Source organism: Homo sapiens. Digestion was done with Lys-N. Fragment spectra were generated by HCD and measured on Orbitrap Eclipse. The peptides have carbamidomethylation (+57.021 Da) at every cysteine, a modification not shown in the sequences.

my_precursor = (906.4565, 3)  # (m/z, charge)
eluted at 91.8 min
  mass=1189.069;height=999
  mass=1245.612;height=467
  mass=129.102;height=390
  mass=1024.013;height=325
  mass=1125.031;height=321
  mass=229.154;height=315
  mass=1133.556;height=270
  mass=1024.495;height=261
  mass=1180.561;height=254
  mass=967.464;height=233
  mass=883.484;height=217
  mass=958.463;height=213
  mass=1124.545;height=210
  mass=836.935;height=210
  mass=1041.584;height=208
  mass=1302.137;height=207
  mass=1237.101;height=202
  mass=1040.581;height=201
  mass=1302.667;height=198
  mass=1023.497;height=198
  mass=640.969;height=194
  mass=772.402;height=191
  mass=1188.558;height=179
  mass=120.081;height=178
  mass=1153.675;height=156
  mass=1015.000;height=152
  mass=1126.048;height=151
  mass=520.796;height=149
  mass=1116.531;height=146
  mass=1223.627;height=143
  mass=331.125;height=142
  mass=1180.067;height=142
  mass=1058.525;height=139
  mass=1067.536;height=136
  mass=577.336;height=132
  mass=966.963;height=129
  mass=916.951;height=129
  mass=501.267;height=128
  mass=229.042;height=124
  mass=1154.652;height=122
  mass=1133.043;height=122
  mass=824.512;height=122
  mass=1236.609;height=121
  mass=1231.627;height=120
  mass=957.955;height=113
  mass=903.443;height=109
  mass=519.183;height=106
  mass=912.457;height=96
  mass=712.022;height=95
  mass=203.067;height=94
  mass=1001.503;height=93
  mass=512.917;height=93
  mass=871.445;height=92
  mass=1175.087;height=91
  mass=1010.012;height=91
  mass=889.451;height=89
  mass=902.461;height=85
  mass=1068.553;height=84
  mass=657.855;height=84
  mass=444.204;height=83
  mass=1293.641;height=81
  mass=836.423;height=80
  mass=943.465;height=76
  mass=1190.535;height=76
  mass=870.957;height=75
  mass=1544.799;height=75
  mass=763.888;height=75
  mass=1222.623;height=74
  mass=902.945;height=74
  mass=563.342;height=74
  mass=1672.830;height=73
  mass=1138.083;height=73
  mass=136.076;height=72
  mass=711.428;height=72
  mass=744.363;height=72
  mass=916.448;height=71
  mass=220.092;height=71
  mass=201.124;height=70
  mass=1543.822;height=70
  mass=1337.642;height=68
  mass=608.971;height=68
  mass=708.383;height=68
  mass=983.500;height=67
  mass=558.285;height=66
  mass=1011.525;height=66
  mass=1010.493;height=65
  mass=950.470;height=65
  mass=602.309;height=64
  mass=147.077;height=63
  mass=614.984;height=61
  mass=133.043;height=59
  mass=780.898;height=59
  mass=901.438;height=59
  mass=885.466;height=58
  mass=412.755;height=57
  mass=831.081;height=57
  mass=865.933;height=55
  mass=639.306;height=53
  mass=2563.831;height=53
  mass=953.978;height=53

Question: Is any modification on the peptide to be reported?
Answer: No, there is none to report.

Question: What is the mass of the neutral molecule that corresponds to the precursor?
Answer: Neutral mass = 3 × (m/z − 1.00728) = 2716.348 Da.

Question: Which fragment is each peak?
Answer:
229.154 y2+ +LP
711.428 b6+
824.512 b7+ +I
412.755 b7++
1040.581 b9+ +TD
520.796 b9++
1153.675 b10+ +I
577.336 b10++
772.402 b13++ +CTE
836.423 b14++ +Q
916.448 b15++ +C
966.963 b16++ +T
1023.497 b17++ +L
1124.545 b19++ +SD
1188.558 b20++ +Q
120.081 b2-H2O++
763.888 b13-NH3++
957.955 b16-H2O++
958.463 b16-NH3++
1015.000 b17-NH3++
1058.525 b18-NH3++
1180.067 b20-NH3++
1236.609 b21-NH3++
331.125 int SDQ
519.183 int CTEQ
133.043 immonium C(cam)
916.951 b15++ 13C
967.464 b16++ 13C
1041.584 b9+ 13C
1180.561 b20-NH3++ 13C
1237.101 b21-NH3++ 13C

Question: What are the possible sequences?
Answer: KQARNLITDICTEQCTLSDQLLP (99%)

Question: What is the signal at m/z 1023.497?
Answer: The peak at m/z 1023.497 is assigned to b17++, which represents the first 17 residues (KQARNLITDICTEQCTL), charge 2+.

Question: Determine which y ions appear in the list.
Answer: y2.